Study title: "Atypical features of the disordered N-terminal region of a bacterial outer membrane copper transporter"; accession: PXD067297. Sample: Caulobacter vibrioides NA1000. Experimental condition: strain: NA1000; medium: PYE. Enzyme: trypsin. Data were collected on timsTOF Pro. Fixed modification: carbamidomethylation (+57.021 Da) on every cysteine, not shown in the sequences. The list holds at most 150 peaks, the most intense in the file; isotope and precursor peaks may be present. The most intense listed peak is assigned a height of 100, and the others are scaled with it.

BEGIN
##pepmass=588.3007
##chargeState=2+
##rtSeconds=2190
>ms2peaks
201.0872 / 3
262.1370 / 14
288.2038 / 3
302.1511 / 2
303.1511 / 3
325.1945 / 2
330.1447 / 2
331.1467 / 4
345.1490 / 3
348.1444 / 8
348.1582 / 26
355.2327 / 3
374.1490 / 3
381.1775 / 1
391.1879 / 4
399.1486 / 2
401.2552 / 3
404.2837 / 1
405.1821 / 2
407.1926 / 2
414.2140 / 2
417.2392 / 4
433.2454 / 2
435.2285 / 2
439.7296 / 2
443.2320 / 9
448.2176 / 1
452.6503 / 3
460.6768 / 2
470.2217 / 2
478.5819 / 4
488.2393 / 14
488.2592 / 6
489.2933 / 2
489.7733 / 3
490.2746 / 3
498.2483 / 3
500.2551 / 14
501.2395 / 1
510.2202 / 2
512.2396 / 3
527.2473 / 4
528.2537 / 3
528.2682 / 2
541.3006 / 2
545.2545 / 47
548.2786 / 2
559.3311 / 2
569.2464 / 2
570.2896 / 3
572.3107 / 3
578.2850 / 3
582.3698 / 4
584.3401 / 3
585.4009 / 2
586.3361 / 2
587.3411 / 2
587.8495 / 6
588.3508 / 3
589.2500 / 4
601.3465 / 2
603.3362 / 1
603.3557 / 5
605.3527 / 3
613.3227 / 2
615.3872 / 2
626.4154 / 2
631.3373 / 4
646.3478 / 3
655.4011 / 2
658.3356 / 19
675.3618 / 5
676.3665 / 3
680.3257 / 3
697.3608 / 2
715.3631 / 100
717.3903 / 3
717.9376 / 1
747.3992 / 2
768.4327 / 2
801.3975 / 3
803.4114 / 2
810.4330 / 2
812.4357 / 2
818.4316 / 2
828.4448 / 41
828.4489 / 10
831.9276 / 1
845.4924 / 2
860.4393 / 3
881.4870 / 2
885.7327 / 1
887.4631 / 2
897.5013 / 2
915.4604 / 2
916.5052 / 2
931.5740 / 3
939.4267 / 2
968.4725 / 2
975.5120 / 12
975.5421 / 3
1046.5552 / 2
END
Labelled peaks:
262.1370	y2
391.1879	y3
488.2393	y4
545.2545	y5
658.3356	y6
715.3631	y7
828.4448	y8
975.5120	y9
488.2592	y9 2+
1046.5552	y10
201.0872	b2
348.1582	b3
631.3373	b6
374.1490	y3-NH3
470.2217	y4-H2O
527.2473	y5-H2O
697.3608	y7-H2O
810.4330	y8-H2O
330.1447	b3-H2O
443.2320	b4-H2O
500.2551	b5-H2O
613.3227	b6-H2O
399.1486	internal GPED
Assignment: EAFLGLGPEDK - very high
Elemental formula: C53H82N12O18; Mass error: -0.1 ppm; Protein: YdcF-like family protein (CCNA_02301, A0A0H3C9H1); Species: Caulobacter vibrioides; Neutral mass: 1174.587 Da; Residues whose order the peaks leave open: D10-K11